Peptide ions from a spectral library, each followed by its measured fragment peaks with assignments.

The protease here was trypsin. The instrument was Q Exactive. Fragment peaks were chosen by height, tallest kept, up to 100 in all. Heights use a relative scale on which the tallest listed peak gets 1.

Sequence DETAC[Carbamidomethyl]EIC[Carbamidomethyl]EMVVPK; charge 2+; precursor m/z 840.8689
1) 120.081 0.126
2) 120.215 0.023
3) 128.105 0.023
4) 129.102 0.217 [y(1)-H2O]
5) 129.413 0.027
6) 130.086 0.097 [y(1)-NH3]
7) 133.043 0.105 [imm. C(cam)]
8) 136.076 0.154
9) 140.475 0.025
10) 145.097 0.038 [int(TA-CO)]
11) 147.113 0.179 [y(1)]
12) 172.294 0.028
13) 173.092 0.029 [int(TA)]
14) 175.119 0.035
15) 176.212 0.024
16) 181.061 0.043
17) 182.081 0.026
18) 196.044 0.023
19) 197.128 0.038 [int(VP)]
20) 199.071 0.029
21) 199.180 0.038
22) 201.446 0.023
23) 204.796 0.233
24) 204.802 0.076
25) 217.082 0.184 [a(2)]
26) 226.155 0.139 [y(2)-H2O]
27) 228.134 0.090
28) 232.075 0.034 [int(AC[Carbamidomethyl])]
29) 243.757 0.025
30) 244.129 0.038
31) 244.166 1.000 [y(2)]
32) 245.077 0.403 [b(2)]
33) 264.072 0.021
34) 272.730 0.023
35) 275.060 0.022
36) 290.080 0.143 [int(C[Carbamidomethyl]E)]
37) 310.103 0.033
38) 311.172 0.032
39) 324.974 0.024
40) 328.114 0.264 [b(3)-H2O]
41) 329.182 0.043
42) 343.234 0.267 [y(3)]
43) 345.584 0.022
44) 346.124 0.115 [b(3)]
45) 347.406 0.021
46) 361.117 0.031 [int(AC[Carbamidomethyl]E)]
47) 371.156 0.034
48) 378.601 0.023
49) 399.151 0.212 [b(4)-H2O]
50) 403.164 0.034 [int(C[Carbamidomethyl]EI)]
51) 405.106 0.025
52) 408.405 0.026
53) 421.121 0.027 [int(C[Carbamidomethyl]EM)]
54) 422.874 0.024
55) 425.689 0.023
56) 441.720 0.025
57) 442.302 0.038 [y(4)]
58) 444.153 0.027
59) 462.165 0.026 [int(ETAC[Carbamidomethyl])]
60) 487.166 0.030
61) 488.145 0.025
62) 520.189 0.097 [int(C[Carbamidomethyl]EMV)]
63) 529.719 0.025
64) 531.196 0.026
65) 532.208 0.028 [int(EIC[Carbamidomethyl]E)]
66) 558.204 0.043
67) 572.939 0.028
68) 573.342 0.029 [y(5)]
69) 664.966 0.026
70) 702.386 0.048 [y(6)]
71) 834.466 0.049
72) 862.415 0.114 [y(7)]
73) 922.347 0.036
74) 928.180 0.028
75) 975.499 0.055 [y(8)]
76) 987.278 0.026
77) 1104.543 0.032 [y(9)]
78) 1239.599 0.088
79) 1264.568 0.123 [y(10)]
80) 1417.016 0.028
81) 1530.083 0.030
82) 1660.407 0.026
Estimated confidence: near certain

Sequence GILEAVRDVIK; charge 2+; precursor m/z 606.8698
1) 84.045 0.099 [imm. E-H2O]
2) 84.082 0.281 [imm. K-NH3]
3) 86.097 1.000 [imm. L/I]
4) 87.056 0.024
5) 89.072 0.162
6) 89.862 0.037
7) 98.088 0.023
8) 99.275 0.023
9) 100.744 0.043
10) 100.841 0.025
11) 101.071 0.123
12) 104.053 0.028
13) 105.411 0.027
14) 106.221 0.026
15) 110.072 0.179
16) 113.732 0.032
17) 120.081 0.643
18) 129.102 0.202 [y(1)-H2O]
19) 129.401 0.031
20) 130.087 0.232 [y(1)-NH3]
21) 136.076 0.211
22) 143.118 0.320 [a(2)]
23) 147.113 0.359 [y(1)]
24) 157.097 0.037
25) 157.134 0.032
26) 158.963 0.022
27) 159.092 0.043
28) 165.693 0.029
29) 169.134 0.028
30) 171.113 0.151 [b(2)]
31) 172.281 0.033
32) 175.120 0.025
33) 177.103 0.051
34) 183.077 0.058
35) 185.165 0.122
36) 199.999 0.024
37) 200.103 0.052
38) 204.778 0.122
39) 204.784 0.279
40) 207.782 0.023
41) 211.144 0.028
42) 213.087 0.031
43) 213.160 0.030
44) 221.129 0.654
45) 237.348 0.026
46) 239.095 0.034
47) 241.082 0.029
48) 243.134 0.039
49) 244.472 0.025
50) 244.599 0.027
51) 249.123 0.099
52) 260.197 0.048 [y(2)]
53) 274.430 0.025
54) 279.097 0.100
55) 281.231 0.024
56) 283.140 0.024
57) 305.513 0.024
58) 327.079 0.026
59) 348.188 0.046
60) 389.877 0.025
61) 390.686 0.026
62) 409.638 0.026
63) 417.153 0.024
64) 429.035 0.027
65) 437.334 0.027
66) 456.770 0.026
67) 537.268 0.037
68) 678.900 0.024
69) 680.958 0.029
70) 684.338 0.038
71) 783.435 0.049
72) 794.766 0.028
73) 799.362 0.026
74) 800.372 0.029
75) 800.499 0.040 [y(7)]
76) 854.475 0.051 [b(8)]
77) 854.680 0.026
78) 873.004 0.027
79) 929.543 0.055 [y(8)]
80) 937.209 0.025
81) 953.541 0.053 [b(9)]
82) 962.421 0.042
83) 963.428 0.099
84) 1042.623 0.034 [y(9)]
85) 1224.145 0.026
Estimated confidence: very likely

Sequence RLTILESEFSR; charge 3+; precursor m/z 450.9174
1) 101.072 0.091
2) 102.054 0.013
3) 102.055 0.390 [imm. E]
4) 110.072 0.039
5) 112.087 0.054 [imm. R-NH3]
6) 115.051 0.012
7) 115.087 0.039
8) 116.071 0.027
9) 120.081 0.302 [imm. F]
10) 126.055 0.015
11) 129.102 0.104
12) 130.050 0.032
13) 130.061 0.012
14) 130.086 0.014
15) 136.076 0.387
16) 142.123 0.027
17) 143.118 0.050
18) 147.113 0.013
19) 153.066 0.013
20) 154.050 0.015
21) 157.097 0.027
22) 157.108 0.015 [y(1)-H2O]
23) 157.134 0.103
24) 158.092 0.100 [y(1)-NH3]
25) 166.086 0.024
26) 169.134 0.013
27) 171.077 0.043
28) 171.113 0.011
29) 173.129 0.051
30) 175.119 0.267 [y(1)]
31) 181.061 0.015
32) 183.113 0.010
33) 185.129 0.051
34) 185.165 0.030
35) 187.108 0.044
36) 187.144 1.000
37) 189.087 0.070
38) 199.071 0.085
39) 199.181 0.012
40) 201.123 0.062
41) 207.113 0.013
42) 213.160 0.015
43) 215.103 0.029
44) 215.114 0.031
45) 215.139 0.439
46) 217.082 0.095
47) 226.119 0.031
48) 228.134 0.012
49) 231.113 0.014
50) 235.108 0.023
51) 243.134 0.033
52) 245.124 0.050 [y(2)-NH3]
53) 262.151 0.134 [y(2)]
54) 268.166 0.011
55) 270.193 0.013 [b(2)]
56) 286.176 0.199
57) 310.103 0.025
58) 320.124 0.011
59) 327.213 0.016
60) 328.114 0.012
61) 341.218 0.012
62) 344.124 0.012
63) 353.229 0.029 [b(3)-H2O]
64) 362.135 0.037
65) 371.240 0.138 [b(3)]
66) 371.265 0.015
67) 385.219 0.010
68) 392.193 0.033 [y(3)-NH3]
69) 399.260 0.013
70) 402.246 0.203
71) 402.282 0.054
72) 409.219 0.291 [y(3)]
73) 412.303 0.033
74) 440.298 0.080
75) 456.329 0.226 [a(4)]
76) 473.291 0.011
77) 482.218 0.010
78) 483.340 0.014
79) 484.290 0.015
80) 484.324 0.498 [b(4)]
81) 501.314 0.298
82) 515.365 0.034
83) 520.251 0.041 [y(4)-H2O]
84) 538.262 0.090 [y(4)]
85) 569.413 0.125 [a(5)]
86) 586.375 0.013
87) 597.409 0.244 [b(5)]
88) 607.283 0.016 [y(5)-H2O]
89) 614.399 0.163
90) 625.294 0.324 [y(5)]
91) 685.436 0.539
92) 698.457 0.048 [a(6)]
93) 718.315 0.015
94) 726.451 0.096 [b(6)]
95) 736.326 0.124 [y(6)-H2O]
96) 744.314 0.026
97) 754.337 0.187 [y(6)]
98) 795.473 0.029 [b(7)-H2O]
99) 926.615 0.015
100) 942.525 0.010 [b(8)]
Estimated confidence: near certain

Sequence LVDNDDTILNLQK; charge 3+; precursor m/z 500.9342
1) 110.072 0.322
2) 120.081 1.000
3) 122.081 0.029
4) 129.066 0.072
5) 129.102 0.397 [y(1)-H2O]
6) 130.065 0.036
7) 130.086 0.232 [y(1)-NH3]
8) 136.076 0.333
9) 138.128 0.140
10) 141.066 0.030
11) 147.113 0.325 [y(1)]
12) 158.092 0.037
13) 159.092 0.074
14) 166.086 0.091
15) 168.084 0.030
16) 169.134 0.029
17) 170.100 0.031
18) 171.113 0.030
19) 173.129 0.039
20) 175.071 0.031
21) 175.119 0.337
22) 177.102 0.030
23) 181.061 0.030
24) 182.081 0.033
25) 183.113 0.071
26) 183.149 0.028
27) 185.128 0.041
28) 185.165 0.498 [a(2)]
29) 187.108 0.165
30) 187.144 0.107
31) 197.129 0.066
32) 199.180 0.516
33) 200.139 0.109
34) 202.082 0.030
35) 204.134 0.179
36) 210.025 0.167
37) 211.108 0.039
38) 213.160 0.204 [b(2)]
39) 215.139 0.119
40) 217.082 0.030
41) 219.149 0.121
42) 225.123 0.041
43) 226.119 0.044
44) 227.175 0.213
45) 228.134 0.351
46) 230.077 0.113
47) 233.165 0.028
48) 241.082 0.033
49) 242.150 0.136
50) 244.129 0.072
51) 247.144 0.041
52) 253.118 0.099
53) 257.161 0.092 [y(2)-H2O]
54) 258.145 0.173 [y(2)-NH3]
55) 259.092 0.037
56) 275.171 0.140 [y(2)]
57) 288.203 0.192
58) 290.124 0.035
59) 292.129 0.031
60) 330.129 0.032
61) 341.218 0.174 [int(ILN)]
62) 345.104 0.075 [int(DND)]
63) 347.146 0.029
64) 352.162 0.140
65) 353.217 0.033
66) 356.193 0.038 [int(NLQ)]
67) 373.172 0.043
68) 388.256 0.166 [y(3)]
69) 417.245 0.035
70) 441.204 0.340
71) 443.213 0.080
72) 460.131 0.035 [int(DNDD)]
73) 484.204 0.029
74) 485.272 0.029 [y(4)-NH3]
75) 499.230 0.031
76) 537.302 0.108
77) 544.152 0.029
78) 546.288 0.178
79) 557.256 0.034 [b(5)]
80) 562.276 0.033
81) 583.271 0.032
82) 598.356 0.034 [y(5)-NH3]
83) 603.284 0.029
84) 614.315 0.038
85) 615.382 0.472 [y(5)]
86) 639.225 0.038
87) 650.362 0.032
88) 656.336 0.068
89) 657.236 0.029
90) 657.320 0.084
91) 660.355 0.082
92) 672.284 0.036 [b(6)]
93) 674.348 0.262
94) 685.308 0.029
95) 713.385 0.153
96) 715.371 0.027
97) 728.465 0.078 [y(6)]
98) 755.320 0.044 [b(7)-H2O]
99) 773.442 0.195
100) 787.428 0.134
Estimated confidence: near certain

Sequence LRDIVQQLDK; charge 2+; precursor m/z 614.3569
1) 85.000 0.019
2) 86.097 1.000 [imm. L/I]
3) 87.056 0.022
4) 89.870 0.040
5) 91.620 0.021
6) 91.875 0.018
7) 95.425 0.019
8) 100.754 0.033
9) 101.071 0.289 [imm. Q]
10) 101.108 0.023 [imm. K]
11) 102.055 0.105
12) 105.732 0.022
13) 106.433 0.019
14) 110.072 0.185
15) 113.741 0.034
16) 120.081 0.149
17) 121.853 0.019
18) 122.012 0.019
19) 122.844 0.021
20) 126.857 0.025
21) 129.066 0.022
22) 129.102 0.418 [y(1)-H2O]
23) 129.412 0.024
24) 130.086 0.215 [y(1)-NH3]
25) 131.082 0.026
26) 135.941 0.022
27) 136.076 0.033
28) 138.375 0.022
29) 143.118 0.095
30) 145.078 0.019
31) 147.113 0.346 [y(1)]
32) 148.559 0.023
33) 148.562 0.021
34) 157.109 0.019
35) 171.113 0.028
36) 175.119 0.144
37) 183.113 0.123
38) 191.057 0.022
39) 200.139 0.035
40) 201.087 0.028
41) 201.123 0.034
42) 204.717 0.051
43) 204.723 0.271
44) 204.730 0.043
45) 204.733 0.045
46) 204.738 0.041
47) 204.742 0.028
48) 210.087 0.022
49) 211.108 0.084
50) 211.144 0.025
51) 226.119 0.034
52) 228.134 0.107
53) 233.165 0.032
54) 242.379 0.022
55) 244.166 0.034
56) 244.227 0.020
57) 253.166 0.037 [b(2)-NH3]
58) 258.145 0.021
59) 258.520 0.020
60) 261.160 0.029
61) 262.140 0.278 [y(2)]
62) 276.287 0.021
63) 280.822 0.020
64) 284.054 0.020
65) 285.155 0.026
66) 288.203 0.027
67) 304.329 0.038
68) 341.182 0.034
69) 342.130 0.025
70) 349.764 0.022
71) 353.109 0.025
72) 369.560 0.022
73) 375.224 0.045 [y(3)]
74) 385.219 0.030 [b(3)]
75) 386.735 0.020
76) 387.272 0.089
77) 402.235 0.023
78) 413.166 0.020
79) 443.182 0.021
80) 453.865 0.019
81) 456.208 0.028
82) 466.193 0.026
83) 484.204 0.023
84) 498.303 0.042 [b(4)]
85) 502.299 0.029
86) 569.377 0.036 [a(5)]
87) 597.372 0.148 [b(5)]
88) 631.340 0.029 [y(5)]
89) 710.582 0.022
90) 725.430 0.168 [b(6)]
91) 728.394 0.696
92) 814.429 0.026
93) 825.493 0.035 [a(7)]
94) 843.419 0.094
95) 853.489 0.144 [b(7)]
96) 938.580 0.070 [a(8)]
97) 966.575 0.032 [b(8)]
98) 1001.487 0.099
99) 1081.599 0.130 [b(9)]
100) 1099.616 0.028
Estimated confidence: near certain